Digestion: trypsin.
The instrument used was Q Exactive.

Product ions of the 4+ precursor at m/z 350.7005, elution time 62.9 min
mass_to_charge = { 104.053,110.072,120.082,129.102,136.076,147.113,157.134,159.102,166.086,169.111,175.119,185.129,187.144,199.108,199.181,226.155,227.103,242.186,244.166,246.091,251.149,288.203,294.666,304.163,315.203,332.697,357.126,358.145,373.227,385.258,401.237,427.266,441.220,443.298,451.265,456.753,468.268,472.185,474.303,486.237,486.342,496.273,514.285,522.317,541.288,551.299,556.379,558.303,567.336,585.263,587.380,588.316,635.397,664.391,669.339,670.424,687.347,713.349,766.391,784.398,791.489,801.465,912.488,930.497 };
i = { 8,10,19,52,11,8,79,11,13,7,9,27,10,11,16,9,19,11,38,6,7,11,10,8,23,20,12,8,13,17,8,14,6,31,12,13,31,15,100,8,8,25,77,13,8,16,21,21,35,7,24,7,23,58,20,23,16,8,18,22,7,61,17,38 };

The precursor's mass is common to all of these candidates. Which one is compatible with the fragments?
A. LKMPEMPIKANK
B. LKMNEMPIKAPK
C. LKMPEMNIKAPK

Answer: C

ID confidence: 0.99
Marked peaks: y1 +K (147.113), y2 +P (244.166), y3 +A (315.203), y4 +K (443.298), y5 +I (556.379), y6 +N (670.424), y7 +M (801.465), y7++ (401.237), y9++ +PE (514.285), b2 +LK (242.186), b3 +M (373.227), y1-H2O (129.102), y2-H2O (226.155), y8-H2O (912.488), y8-H2O++ (456.753), int. MPE (358.145), int. NIKA (427.266), int. PEMN (472.185), int. KMPE (486.237), imm. M (104.053)